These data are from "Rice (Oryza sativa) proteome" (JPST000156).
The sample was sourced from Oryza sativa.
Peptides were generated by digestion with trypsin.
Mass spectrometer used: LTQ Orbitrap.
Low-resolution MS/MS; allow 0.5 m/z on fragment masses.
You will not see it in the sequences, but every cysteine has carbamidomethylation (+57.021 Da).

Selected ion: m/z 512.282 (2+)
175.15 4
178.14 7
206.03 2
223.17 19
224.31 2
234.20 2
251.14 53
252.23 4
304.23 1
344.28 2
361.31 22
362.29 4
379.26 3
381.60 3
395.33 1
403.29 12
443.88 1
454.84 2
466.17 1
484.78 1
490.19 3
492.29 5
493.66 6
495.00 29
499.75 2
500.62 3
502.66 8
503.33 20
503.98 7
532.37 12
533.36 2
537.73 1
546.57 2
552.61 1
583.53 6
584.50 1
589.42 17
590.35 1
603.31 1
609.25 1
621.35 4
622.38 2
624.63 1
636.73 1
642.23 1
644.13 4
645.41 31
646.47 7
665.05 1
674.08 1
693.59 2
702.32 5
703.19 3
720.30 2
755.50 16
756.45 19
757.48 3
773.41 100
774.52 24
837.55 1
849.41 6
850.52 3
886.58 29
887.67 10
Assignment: HLQIEVER (confidence 0.99)
Modified residues: none | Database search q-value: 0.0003 | Residues the ladder does not order: none
Ion assignments:
y6	773.41
b2	251.14
y5	645.41
y7	886.58
y6+i	774.52
b3-H2O	361.31
parent-H2O(2+)	503.33
a2	223.17
y6-NH3	756.45
y6-H2O	755.50
y4	532.37
y3	403.29
y7+i	887.67
y5+i	646.47
b7	849.41
b6-H2O	702.32
b4	492.29
b5	621.35
y1	175.15
b3	379.26
b6-H2O+i	703.19
y6-NH3+i	757.48
b7+i	850.52
b6	720.30
y4+i	533.36
b5+i	622.38